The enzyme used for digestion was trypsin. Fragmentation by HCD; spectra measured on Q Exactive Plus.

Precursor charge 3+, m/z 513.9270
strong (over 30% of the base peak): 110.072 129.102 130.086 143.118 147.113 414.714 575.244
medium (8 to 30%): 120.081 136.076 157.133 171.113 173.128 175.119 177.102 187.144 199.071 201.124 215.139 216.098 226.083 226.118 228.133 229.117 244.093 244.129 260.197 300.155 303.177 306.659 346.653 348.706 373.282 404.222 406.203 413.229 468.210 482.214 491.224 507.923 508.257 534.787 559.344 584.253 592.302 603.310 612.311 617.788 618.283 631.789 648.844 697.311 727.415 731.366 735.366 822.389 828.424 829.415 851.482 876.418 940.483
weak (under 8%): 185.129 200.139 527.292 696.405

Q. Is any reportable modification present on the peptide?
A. No, none.

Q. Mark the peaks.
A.
147.11  y1
260.20  y2
373.28  y3
187.14  y3²⁺
559.34  y5
696.41  y6
348.71  y6²⁺
413.23  y7²⁺
940.48  y8
534.79  y9²⁺
592.30  y10²⁺
648.84  y11²⁺
244.09  b2
491.22  b8²⁺
584.25  b10²⁺
129.10  y1-H2O
130.09  y1-NH3
404.22  y7-H2O²⁺
226.08  b2-H2O
697.31  b6-H2O
482.21  b8-H2O²⁺
575.24  b10-H2O²⁺
631.79  b11-H2O²⁺
216.10  a2
507.92  precursor-H2O³⁺
508.26  precursor-NH3³⁺
200.14  int(NL-CO)
201.12  int(LD-CO)
228.13  int(NL)
229.12  int(LD)
244.13  int(DK)
300.16  int(ADI)
110.07  imm H

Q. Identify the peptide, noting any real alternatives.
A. ENLDKDEHADILK 0.99

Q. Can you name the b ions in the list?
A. b2, b8 and b10.

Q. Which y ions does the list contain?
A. y1, y2, y3, y5, y6, y7, y8, y9, y10 and y11.

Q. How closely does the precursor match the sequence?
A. From the calculated m/z, 513.9265, an error of +1.0 ppm follows.